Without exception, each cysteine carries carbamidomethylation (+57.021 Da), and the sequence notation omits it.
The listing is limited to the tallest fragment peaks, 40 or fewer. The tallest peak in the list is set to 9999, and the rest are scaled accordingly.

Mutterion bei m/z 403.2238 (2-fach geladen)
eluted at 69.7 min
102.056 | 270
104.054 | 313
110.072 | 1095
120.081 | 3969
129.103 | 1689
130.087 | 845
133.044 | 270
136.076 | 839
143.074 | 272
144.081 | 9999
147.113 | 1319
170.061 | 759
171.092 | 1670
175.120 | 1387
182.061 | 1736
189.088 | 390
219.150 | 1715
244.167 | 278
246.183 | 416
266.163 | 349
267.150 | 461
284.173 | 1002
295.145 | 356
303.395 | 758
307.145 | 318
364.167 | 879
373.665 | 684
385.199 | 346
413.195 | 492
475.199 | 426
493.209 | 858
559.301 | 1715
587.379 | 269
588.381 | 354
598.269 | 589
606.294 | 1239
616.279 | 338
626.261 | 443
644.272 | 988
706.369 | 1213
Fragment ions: 120.081 = imm(F) | 219.150 = a2 | 559.301 = y5 | 129.103 = y1-H2O | 147.113 = y1 | 706.369 = y6 | 110.072 = imm(H) | 284.173 = y2 | 130.087 = y1-NH3 | 413.195 = internal GFAH | 267.150 = y2-NH3 | 266.163 = y2-H2O
Putative IDs:
1. VFGFAHK, probability 0.95
Modifications: none | Molecular formula: C40H56N10O8 | Precursor error: +5.9 ppm | Share of listed intensity explained: 37% | Backbone bonds with an ion: 4 of 6 | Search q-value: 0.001 | Source protein: GH14121p (Dmel\CG8043, Q9VHN4) | Residues: 295-301 | Organism: Drosophila melanogaster

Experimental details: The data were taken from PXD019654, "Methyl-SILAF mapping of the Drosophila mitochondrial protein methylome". The sample material stems from Drosophila melanogaster. Enzyme used for proteolysis: trypsin. How were the ions fragmented? By HCD.